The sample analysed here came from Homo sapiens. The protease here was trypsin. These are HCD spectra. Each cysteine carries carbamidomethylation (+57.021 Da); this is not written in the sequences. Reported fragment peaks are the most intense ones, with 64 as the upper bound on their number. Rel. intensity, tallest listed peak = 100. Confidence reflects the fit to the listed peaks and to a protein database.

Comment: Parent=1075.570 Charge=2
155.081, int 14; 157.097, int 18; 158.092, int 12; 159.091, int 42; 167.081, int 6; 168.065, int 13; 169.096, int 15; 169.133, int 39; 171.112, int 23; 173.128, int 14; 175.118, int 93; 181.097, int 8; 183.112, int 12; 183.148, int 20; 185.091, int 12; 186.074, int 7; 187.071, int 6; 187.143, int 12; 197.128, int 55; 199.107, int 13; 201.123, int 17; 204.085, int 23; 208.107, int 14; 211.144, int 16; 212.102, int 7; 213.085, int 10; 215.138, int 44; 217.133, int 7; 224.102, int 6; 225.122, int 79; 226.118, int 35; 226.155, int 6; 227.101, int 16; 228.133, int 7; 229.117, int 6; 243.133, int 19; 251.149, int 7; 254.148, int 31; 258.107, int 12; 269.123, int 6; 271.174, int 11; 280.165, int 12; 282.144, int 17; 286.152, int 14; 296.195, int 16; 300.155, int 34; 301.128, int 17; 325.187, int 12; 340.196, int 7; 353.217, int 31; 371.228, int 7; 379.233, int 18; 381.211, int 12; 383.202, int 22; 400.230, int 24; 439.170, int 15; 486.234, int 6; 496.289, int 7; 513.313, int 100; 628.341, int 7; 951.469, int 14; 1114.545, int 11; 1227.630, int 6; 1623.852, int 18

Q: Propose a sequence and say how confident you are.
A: ELGVQPVVTLYHWDLPQR
Probability: 99%
Other possibilities: none found

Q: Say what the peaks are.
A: y_1 175.118 | y_3 400.230 | y_4 513.313 | y_5 628.341 | y_7 951.469 | y_8 1114.545 | y_9 1227.630 | y_13 1623.852 | b_2 243.133 | b_3 300.155 | y_1-NH3 158.092 | y_2-NH3 286.152 | y_3-NH3 383.202 | y_4-NH3 496.289 | b_2-H2O 225.122 | b_3-H2O 282.144 | b_4-H2O 381.211 | a_2 215.138 | int(GV) 157.097 | int(PV-CO) 169.133 | int(LG) 171.112 | int(VT-CO) 173.128 | int(VT-H2O) 183.112 | int(LP-CO) 183.148 | int(PV) 197.128 | int(VT) 201.123 | int(LP) 211.144 | int(QP) 226.118 | int(VQ) 228.133 | int(DL) 229.117 | int(PVV) 296.195 | int(YH) 301.128 | int(VQP) 325.187 | int(HWD) 439.170 | immonium W 159.091